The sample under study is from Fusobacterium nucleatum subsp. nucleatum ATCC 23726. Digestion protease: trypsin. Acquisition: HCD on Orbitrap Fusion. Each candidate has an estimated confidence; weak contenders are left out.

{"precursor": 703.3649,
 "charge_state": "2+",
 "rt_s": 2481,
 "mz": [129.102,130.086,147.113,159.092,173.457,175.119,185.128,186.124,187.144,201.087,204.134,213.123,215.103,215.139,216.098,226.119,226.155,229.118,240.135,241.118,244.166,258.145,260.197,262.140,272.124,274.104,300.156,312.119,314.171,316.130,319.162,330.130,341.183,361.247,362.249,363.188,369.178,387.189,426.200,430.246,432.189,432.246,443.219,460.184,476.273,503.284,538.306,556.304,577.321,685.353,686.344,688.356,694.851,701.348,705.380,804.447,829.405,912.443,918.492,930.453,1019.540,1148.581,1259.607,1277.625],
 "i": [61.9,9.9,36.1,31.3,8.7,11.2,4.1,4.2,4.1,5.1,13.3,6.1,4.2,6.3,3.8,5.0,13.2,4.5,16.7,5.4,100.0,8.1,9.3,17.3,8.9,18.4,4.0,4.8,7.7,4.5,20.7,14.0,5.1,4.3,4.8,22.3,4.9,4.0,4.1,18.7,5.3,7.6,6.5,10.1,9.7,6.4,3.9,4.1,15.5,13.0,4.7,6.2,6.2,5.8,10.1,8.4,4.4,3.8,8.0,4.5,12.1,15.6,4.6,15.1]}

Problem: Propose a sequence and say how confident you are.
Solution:
1) KEETNVQTLTDK - 99%

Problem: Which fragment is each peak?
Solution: 129.102 [y1-H2O] | 130.086 [y1-NH3] | 147.113 [y1] | 240.135 [b2-H2O] | 241.118 [b2-NH3] | 258.145 [b2] | 262.140 [y2] | 363.188 [y3] | 369.178 [b3-H2O] | 387.189 [b3] | 476.273 [y4] | 577.321 [y5] | 688.356 [y6-NH3] | 694.851 [p-NH3²⁺] | 701.348 [b6] | 705.380 [y6] | 804.447 [y7] | 829.405 [b7] | 912.443 [b8-H2O] | 918.492 [y8] | 930.453 [b8] | 1019.540 [y9] | 1148.581 [y10] | 1259.607 [b11] | 1277.625 [y11]